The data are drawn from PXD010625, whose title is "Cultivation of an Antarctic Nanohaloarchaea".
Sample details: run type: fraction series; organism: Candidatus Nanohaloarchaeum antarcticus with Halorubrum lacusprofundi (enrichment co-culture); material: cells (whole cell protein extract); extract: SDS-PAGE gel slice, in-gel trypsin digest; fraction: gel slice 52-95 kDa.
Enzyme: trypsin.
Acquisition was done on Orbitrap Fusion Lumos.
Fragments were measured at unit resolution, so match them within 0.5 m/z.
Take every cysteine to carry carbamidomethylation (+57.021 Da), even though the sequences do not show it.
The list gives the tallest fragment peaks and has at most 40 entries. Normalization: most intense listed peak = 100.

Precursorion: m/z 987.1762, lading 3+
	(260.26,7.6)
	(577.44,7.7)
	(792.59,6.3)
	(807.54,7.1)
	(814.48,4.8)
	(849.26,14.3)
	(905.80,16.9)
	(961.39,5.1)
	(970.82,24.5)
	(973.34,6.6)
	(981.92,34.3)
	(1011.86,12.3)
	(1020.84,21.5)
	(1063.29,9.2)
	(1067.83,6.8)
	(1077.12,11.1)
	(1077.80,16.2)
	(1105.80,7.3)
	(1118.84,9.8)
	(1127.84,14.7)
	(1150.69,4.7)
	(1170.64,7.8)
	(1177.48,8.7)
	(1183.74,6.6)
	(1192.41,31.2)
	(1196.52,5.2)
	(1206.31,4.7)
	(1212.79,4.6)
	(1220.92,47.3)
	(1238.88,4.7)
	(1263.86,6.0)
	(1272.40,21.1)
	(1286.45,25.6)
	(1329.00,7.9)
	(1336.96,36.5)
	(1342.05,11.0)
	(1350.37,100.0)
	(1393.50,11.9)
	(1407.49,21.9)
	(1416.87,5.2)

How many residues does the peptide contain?
26 residues long.

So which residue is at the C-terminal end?
Lysine, written K.

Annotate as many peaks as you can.
y2 +IK = 260.26; y5 +GME = 577.44; y7 +TE = 807.54; y10 +ETL = 1150.69; y11 +L = 1263.86; y21(2+) = 1196.52; b11 = 1170.64; b14(2+) +REQ = 792.59; b15(2+) +L = 849.26; b16(2+) +L = 905.80; b18(2+) +ET = 1020.84; b19(2+) +L = 1077.12; b20(2+) +T = 1127.84; b21(2+) +E = 1192.41; b22(2+) +G = 1220.92; b22(3+) = 814.48; b23(2+) +M = 1286.45; b24(2+) +E = 1350.37; b25(2+) +I = 1407.49; y25-H2O(2+) = 1393.50; b18-H2O(2+) = 1011.86; b20-H2O(2+) = 1118.84

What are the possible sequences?
1. RAVLEAENSAEREQLLETLTEGMEIK: 0.99

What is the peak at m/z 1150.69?
m/z 1150.69: y10, the last 10 residues (ETLTEGMEIK), charge 1+.